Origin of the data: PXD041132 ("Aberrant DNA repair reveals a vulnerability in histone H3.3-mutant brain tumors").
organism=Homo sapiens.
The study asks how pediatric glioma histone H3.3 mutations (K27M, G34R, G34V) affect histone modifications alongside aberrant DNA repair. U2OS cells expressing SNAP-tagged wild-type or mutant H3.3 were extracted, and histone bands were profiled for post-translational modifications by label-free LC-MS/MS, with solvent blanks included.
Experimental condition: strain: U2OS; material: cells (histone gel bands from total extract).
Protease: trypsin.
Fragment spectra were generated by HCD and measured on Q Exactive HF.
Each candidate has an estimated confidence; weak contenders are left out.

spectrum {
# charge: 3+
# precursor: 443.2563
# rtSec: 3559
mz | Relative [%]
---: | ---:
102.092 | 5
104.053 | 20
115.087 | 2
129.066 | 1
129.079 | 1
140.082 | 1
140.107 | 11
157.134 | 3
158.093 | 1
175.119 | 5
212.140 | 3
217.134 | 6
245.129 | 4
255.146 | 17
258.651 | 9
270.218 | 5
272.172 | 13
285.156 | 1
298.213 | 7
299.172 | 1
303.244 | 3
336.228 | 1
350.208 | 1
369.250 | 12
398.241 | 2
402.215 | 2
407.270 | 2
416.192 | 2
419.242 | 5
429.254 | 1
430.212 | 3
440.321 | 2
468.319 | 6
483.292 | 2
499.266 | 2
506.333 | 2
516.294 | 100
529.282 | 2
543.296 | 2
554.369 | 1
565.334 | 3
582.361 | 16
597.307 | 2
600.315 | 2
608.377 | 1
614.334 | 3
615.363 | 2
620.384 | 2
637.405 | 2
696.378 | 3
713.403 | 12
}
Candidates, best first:
#1 (prop)-KLAVNMVPFPR, probability 0.45
#2 K(prop)LAVNMVPFPR, probability 0.45
The fragments leave the site open.
Ion assignments under the best match:
m/z 104.053: immonium M
m/z 157.134: a1
m/z 158.093: y1-NH3
m/z 175.119: y1
m/z 217.134: int. PF-CO
m/z 245.129: int. PF
m/z 255.146: y2-NH3
m/z 258.651: y4 2+
m/z 270.218: a2
m/z 272.172: y2
m/z 285.156: int. AVN
m/z 298.213: b2
m/z 369.250: b3
m/z 398.241: int. LAVN
m/z 402.215: y3-NH3
m/z 419.242: y3
m/z 440.321: a4
m/z 468.319: b4
m/z 499.266: y4-NH3
m/z 516.294: y4
m/z 554.369: a5
m/z 565.334: b5-NH3
m/z 582.361: b5
m/z 615.363: y5
m/z 696.378: b6-NH3
m/z 713.403: b6